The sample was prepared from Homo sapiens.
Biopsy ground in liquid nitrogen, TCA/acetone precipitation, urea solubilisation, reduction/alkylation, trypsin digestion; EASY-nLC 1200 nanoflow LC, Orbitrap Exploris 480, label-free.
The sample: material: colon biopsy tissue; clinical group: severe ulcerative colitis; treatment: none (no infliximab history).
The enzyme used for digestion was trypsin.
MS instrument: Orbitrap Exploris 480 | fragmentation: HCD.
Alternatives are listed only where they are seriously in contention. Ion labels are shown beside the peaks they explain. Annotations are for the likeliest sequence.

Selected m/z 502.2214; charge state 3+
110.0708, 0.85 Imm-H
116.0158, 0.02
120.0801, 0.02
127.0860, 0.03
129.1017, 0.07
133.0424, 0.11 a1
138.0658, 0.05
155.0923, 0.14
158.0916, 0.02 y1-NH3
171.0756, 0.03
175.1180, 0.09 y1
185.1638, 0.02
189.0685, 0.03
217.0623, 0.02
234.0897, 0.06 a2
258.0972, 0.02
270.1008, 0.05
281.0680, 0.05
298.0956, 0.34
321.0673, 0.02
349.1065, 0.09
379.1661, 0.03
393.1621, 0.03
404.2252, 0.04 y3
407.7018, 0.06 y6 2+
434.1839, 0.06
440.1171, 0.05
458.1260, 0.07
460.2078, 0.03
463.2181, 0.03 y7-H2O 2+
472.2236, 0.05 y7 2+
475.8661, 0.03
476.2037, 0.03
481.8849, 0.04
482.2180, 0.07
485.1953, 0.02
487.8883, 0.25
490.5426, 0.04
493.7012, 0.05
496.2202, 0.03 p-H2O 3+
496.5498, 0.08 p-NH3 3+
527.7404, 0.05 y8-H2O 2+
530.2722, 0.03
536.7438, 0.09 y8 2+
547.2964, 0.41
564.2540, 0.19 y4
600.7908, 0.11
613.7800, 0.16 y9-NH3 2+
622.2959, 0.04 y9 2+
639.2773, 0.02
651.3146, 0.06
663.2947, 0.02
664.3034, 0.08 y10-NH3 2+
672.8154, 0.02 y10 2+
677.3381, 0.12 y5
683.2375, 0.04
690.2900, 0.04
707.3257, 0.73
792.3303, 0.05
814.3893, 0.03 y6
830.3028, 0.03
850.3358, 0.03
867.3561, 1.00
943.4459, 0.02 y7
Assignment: C[Carbamidomethyl]TK[Carbamyl]EEHLC[Carbamidomethyl]TQR
Confidence: good, 90%
Modified residues: carbamidomethylation on C1, carbamylation on K3 and carbamidomethylation on C8
Molecular formula: C58H97N21O22S2
Backbone bonds with an ion: 9 of 10
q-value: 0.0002
Protein: Isoform 2 of Tropomyosin alpha-3 chain (TPM3, P06753-2)
Residues: 226-236
Neutral mass: 1503.642 Da
Residues the ladder does not order: T9-Q10